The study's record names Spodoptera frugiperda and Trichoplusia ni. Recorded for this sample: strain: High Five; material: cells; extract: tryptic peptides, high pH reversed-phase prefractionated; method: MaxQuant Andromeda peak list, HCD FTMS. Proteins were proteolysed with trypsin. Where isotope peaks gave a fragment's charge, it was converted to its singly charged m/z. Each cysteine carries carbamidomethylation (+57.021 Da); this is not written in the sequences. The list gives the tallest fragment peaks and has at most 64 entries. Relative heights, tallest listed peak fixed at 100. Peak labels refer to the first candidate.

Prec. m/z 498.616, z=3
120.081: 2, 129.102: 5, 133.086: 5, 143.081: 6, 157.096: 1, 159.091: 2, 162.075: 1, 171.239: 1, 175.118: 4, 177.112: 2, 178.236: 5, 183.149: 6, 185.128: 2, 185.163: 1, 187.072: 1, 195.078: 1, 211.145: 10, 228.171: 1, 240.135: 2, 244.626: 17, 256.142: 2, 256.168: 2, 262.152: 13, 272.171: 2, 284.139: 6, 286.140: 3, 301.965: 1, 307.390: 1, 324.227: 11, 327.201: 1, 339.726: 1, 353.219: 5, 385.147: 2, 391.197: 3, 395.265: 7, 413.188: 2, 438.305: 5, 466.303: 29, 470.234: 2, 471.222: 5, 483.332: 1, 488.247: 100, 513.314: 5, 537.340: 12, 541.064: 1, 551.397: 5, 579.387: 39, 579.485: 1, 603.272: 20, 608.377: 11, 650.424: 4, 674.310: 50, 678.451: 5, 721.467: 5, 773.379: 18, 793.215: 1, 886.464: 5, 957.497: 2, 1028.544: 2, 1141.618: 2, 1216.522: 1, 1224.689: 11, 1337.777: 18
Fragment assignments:
| m/z | ion |
|---|---|
| 175.118 | y1 |
| 262.152 | y2 |
| 391.197 | y3 |
| 488.247 | y4 |
| 244.626 | y4(2+) |
| 603.272 | y5 |
| 674.310 | y6 |
| 773.379 | y7 |
| 886.464 | y8 |
| 957.497 | y9 |
| 1028.544 | y10 |
| 1141.618 | y11 |
| 143.081 | b2 |
| 240.135 | b3 |
| 353.219 | b4 |
| 466.303 | b5 |
| 537.340 | b6 |
| 608.377 | b7 |
| 721.467 | b8 |
| 470.234 | y4-H2O |
| 471.222 | y4-NH3 |
| 438.305 | a5 |
| 183.149 | PL-CO internal |
| 185.128 | LA internal |
| 187.072 | AD internal |
| 211.145 | PL internal |
| 256.168 | LAA internal |
| 286.140 | VAD internal |
| 324.227 | PLL internal |
| 395.265 | APLL internal |
| 579.387 | PLLAAL internal |
Likeliest peptide: AAPLLAALVADPESR
Conf.: very strong, 99%
Chemical formula: C66H112N18O21; Backbone bonds with an ion: 13 of 14; Precursor neutral mass: 1492.826 Da; Residues whose order the peaks leave open: none